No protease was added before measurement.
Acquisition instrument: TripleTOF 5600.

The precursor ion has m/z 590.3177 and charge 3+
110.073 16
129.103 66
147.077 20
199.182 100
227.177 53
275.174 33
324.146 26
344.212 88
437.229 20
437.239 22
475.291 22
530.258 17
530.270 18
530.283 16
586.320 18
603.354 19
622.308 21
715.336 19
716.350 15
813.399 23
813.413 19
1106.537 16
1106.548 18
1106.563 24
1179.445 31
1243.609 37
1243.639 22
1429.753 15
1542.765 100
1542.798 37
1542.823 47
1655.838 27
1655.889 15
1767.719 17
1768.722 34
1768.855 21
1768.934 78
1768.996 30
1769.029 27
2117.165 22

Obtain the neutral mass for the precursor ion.
From (m/z − 1.00728) × 3 we get 1767.931 Da.

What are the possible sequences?
LLLWHWDTTQSLKQ (99%)

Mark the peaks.
imm H at 110.07 | y1 at 147.08 | a2 at 199.18 | b2 at 227.18 | y2 at 275.17 | internal-LWH at 437.23 | y4 at 475.29 | y5-NH3 at 586.32 | y5 at 603.35 | y10++ at 622.31 | y11++ at 715.34 | y9 at 1106.55 | y10 at 1243.61 | y12 at 1542.77 | y13 at 1655.84 | parent at 1768.93

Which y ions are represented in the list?
y1, y2, y4, y5, y9, y10, y11, y12 and y13.

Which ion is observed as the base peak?
m/z 199.182 corresponds to a2, i.e. the first 2 residues (LL), charge 1+, minus CO.

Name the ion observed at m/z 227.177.
m/z 227.177 is b2: the first 2 residues (LL), charge 1+.